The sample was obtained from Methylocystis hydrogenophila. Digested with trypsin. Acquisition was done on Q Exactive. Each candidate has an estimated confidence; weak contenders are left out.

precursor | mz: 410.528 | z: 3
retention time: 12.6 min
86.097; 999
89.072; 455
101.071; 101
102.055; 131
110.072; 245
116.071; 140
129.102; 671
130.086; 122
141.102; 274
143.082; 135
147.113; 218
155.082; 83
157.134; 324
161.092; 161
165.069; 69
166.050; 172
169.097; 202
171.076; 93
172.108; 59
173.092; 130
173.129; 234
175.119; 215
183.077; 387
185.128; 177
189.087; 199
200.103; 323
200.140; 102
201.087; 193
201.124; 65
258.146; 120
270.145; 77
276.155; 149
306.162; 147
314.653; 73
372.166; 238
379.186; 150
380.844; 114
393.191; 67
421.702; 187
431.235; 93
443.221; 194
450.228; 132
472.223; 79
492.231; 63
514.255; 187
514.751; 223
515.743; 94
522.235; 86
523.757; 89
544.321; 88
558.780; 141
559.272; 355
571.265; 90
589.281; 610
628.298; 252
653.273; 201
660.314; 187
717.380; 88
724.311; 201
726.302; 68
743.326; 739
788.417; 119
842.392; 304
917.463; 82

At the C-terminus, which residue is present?
Arginine, R.

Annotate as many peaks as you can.
175.119: y1 | 306.162: y2 | 443.221: y3 | 514.255: y4 | 628.298: y5 | 314.653: y5²⁺ | 743.326: y6 | 372.166: y6²⁺ | 842.392: y7 | 421.702: y7²⁺ | 472.223: y8²⁺ | 515.743: y9²⁺ | 200.103: b2 | 726.302: y6-NH3 | 571.265: y10-NH3²⁺ | 183.077: b2-NH3 | 172.108: a2 | 101.071: imm. Q | 110.072: imm. H

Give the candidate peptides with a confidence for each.
AQSTVDNAHMR [confident]

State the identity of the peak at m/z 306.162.
The peak at m/z 306.162 is assigned to y2, which represents the last 2 residues (MR), charge 1+.

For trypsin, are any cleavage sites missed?
None.